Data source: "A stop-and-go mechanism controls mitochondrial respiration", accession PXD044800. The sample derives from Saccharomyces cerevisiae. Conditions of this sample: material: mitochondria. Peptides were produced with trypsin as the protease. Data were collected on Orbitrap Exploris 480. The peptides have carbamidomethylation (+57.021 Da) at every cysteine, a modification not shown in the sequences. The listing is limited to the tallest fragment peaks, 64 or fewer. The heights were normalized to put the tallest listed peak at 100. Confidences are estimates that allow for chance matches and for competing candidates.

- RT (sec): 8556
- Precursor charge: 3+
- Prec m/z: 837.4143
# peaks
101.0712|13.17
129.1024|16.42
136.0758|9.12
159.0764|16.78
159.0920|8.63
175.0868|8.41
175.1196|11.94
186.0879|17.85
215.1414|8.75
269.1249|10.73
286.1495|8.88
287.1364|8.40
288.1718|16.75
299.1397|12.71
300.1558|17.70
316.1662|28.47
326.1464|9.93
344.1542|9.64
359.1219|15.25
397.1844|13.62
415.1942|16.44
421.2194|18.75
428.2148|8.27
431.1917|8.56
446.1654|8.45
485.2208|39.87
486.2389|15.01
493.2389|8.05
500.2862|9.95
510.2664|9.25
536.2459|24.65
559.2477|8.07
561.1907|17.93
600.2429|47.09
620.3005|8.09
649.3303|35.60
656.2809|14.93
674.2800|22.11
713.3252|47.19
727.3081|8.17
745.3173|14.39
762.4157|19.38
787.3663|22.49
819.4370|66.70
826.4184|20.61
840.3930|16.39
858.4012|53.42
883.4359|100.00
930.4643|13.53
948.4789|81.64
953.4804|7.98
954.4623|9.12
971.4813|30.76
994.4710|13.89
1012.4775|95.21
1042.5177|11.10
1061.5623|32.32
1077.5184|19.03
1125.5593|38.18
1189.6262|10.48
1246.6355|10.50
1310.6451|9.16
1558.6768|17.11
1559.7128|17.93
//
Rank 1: LW[Oxidation]DQDIAIAGTGQIEGLLDYM[Oxidation]R
ID confidence: likely, 75%
Peak identities:
- imm Q, 101.07
- imm Y, 136.08
- int GT, 159.08
- imm W, 159.09
- y1, 175.12
- int GQ, 186.09
- int TGQ-H2O, 269.12
- int TGQ, 287.14
- a2, 288.17
- int DIA, 300.16
- b2, 316.17
- int GTGQ, 344.15
- int DQD, 359.12
- y3-CH4SO, 421.22
- int QDIA, 428.21
- b3, 431.19
- int W[Oxidation]DQ, 446.17
- y3, 485.22
- y4-CH4SO, 536.25
- b4, 559.25
- y4, 600.24
- y5-CH4SO, 649.33
- b5, 674.28
- y5, 713.33
- y6-CH4SO, 762.42
- b6, 787.37
- y7-CH4SO, 819.44
- y6, 826.42
- b7-H2O, 840.39
- b7, 858.40
- y7, 883.44
- y8-CH4SO, 948.48
- b8-H2O, 953.48
- b8-NH3, 954.46
- b8, 971.48
- y8-H2O, 994.47
- y8, 1012.48
- b9, 1042.52
- y9-CH4SO, 1061.56
- y9, 1125.56
- y10-CH4SO, 1189.63
- y11, 1310.65